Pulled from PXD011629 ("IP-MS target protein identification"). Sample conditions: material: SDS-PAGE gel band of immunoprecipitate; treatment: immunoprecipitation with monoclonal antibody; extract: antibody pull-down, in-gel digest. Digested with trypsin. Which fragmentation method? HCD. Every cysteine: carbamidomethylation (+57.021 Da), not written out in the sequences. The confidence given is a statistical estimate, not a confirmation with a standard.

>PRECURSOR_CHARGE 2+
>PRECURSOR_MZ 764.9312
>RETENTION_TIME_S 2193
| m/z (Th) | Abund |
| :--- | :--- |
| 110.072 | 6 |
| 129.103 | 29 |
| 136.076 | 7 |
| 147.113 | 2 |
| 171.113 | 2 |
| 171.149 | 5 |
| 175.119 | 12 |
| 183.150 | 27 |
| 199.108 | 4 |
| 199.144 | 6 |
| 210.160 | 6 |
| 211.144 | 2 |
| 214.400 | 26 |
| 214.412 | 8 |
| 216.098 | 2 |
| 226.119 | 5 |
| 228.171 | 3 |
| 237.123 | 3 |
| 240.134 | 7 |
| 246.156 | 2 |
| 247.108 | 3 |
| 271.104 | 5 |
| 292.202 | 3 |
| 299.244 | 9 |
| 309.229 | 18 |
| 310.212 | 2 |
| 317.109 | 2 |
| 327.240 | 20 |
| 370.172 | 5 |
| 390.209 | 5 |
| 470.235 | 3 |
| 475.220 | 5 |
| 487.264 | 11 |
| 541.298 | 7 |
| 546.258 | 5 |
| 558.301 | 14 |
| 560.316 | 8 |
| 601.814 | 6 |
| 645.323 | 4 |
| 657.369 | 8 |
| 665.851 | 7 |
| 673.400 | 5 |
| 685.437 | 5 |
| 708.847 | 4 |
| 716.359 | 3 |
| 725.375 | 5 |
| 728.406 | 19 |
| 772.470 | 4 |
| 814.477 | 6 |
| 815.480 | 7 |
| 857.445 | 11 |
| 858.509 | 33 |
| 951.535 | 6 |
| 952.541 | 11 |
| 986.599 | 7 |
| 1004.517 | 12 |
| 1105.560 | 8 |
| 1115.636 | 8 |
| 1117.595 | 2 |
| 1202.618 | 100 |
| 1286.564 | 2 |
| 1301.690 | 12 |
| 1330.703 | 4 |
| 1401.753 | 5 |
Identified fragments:
- 175.119: y1
- 390.209: y3
- 487.264: y4
- 558.301: y5
- 657.369: y6
- 728.406: y7
- 857.445: y8
- 1004.517: y9
- 1105.560: y10
- 1202.618: y11
- 601.814: y11 2+
- 1301.690: y12
- 228.171: b2
- 327.240: b3
- 470.235: y4-NH3
- 210.160: b2-H2O
- 211.144: b2-NH3
- 309.229: b3-H2O
- 310.212: b3-NH3
- 299.244: a3
- 171.113: int AV
- 171.149: int VV-CO
- 199.108: int PT
- 199.144: int VV
- 216.098: int QS
- 226.119: int PQ
- 475.220: int PTFE
- 546.258: int PTFEA
- 645.323: int PTFEAV
Assignment: KVVPTFEAVAPQSR, 0.99
PTMs: none
Elemental formula: C69H113N19O20
Mass error: +4.5 ppm
Bond coverage: 11 of 13
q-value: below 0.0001
Protein: HAUS augmin-like complex subunit 5 (HAUS5, O94927)
Protein's organism: Homo sapiens
Neutral mass: 1527.848 Da
Residues the ladder does not order: K1-V2, Q12-S13